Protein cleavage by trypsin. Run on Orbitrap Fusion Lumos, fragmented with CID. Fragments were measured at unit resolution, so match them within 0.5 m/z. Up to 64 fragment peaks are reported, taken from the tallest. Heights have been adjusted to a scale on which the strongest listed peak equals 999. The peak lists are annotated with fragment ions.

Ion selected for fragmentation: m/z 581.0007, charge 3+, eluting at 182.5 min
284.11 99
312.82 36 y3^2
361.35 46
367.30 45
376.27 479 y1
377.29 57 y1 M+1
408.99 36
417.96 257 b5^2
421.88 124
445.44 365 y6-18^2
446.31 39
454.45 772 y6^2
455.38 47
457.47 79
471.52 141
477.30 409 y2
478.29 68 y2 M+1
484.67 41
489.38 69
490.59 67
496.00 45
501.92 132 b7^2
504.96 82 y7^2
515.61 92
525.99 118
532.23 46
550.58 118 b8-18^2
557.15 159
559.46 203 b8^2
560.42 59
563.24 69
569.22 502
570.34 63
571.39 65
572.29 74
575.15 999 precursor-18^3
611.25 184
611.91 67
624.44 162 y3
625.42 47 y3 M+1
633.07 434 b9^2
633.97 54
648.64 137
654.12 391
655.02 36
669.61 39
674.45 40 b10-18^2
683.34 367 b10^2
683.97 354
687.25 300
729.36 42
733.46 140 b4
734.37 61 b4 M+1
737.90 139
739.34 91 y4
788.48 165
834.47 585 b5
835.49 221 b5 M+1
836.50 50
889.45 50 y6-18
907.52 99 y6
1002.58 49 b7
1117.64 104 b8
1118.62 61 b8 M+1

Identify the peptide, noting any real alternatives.
[+229.1629]-LNIYTPADFTK[+229.1629]
Posterior probability: 99%

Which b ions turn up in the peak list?
b4, b5, b7, b8, b9 and b10.

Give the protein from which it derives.
Liver carboxylesterase B-1 (Q63010), residues 119 to 129; it is shared, with other genes numbering 4.